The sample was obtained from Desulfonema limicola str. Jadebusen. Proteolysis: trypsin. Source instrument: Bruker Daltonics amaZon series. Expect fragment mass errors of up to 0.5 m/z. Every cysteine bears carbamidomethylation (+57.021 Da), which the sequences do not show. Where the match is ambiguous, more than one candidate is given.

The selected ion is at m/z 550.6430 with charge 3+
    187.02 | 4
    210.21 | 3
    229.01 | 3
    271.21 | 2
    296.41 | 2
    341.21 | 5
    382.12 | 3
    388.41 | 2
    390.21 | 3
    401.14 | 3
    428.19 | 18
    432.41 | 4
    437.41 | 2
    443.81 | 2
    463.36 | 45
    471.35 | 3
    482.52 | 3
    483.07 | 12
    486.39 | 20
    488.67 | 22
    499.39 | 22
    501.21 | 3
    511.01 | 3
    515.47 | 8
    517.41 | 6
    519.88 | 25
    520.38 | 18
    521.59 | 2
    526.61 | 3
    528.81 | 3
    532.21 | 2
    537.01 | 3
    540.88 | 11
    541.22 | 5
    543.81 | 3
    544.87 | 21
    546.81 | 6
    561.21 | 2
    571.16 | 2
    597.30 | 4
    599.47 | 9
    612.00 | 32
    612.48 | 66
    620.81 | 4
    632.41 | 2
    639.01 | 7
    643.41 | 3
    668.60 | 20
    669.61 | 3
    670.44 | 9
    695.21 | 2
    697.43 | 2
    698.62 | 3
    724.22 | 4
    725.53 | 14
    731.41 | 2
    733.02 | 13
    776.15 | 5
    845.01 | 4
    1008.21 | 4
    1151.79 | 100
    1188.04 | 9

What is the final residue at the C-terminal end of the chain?
The residue is lysine (K).

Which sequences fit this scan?
VSQLALLPQGKPEAAK, 0.99

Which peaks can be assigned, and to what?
{"y5": 515.47, "y6": 643.41, "y9++": 463.36, "y10++": 519.88, "y11": 1151.79, "y12++": 612.00, "y13++": 668.60, "y14+++": 488.67, "y15++": 776.15, "b5": 499.39, "b6": 612.48, "b7": 725.53, "a5": 471.35, "y14-H2O+++ or y14-NH3+++": 483.07, "precursor-H2O+++": 544.87}

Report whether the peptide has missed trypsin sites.
Zero.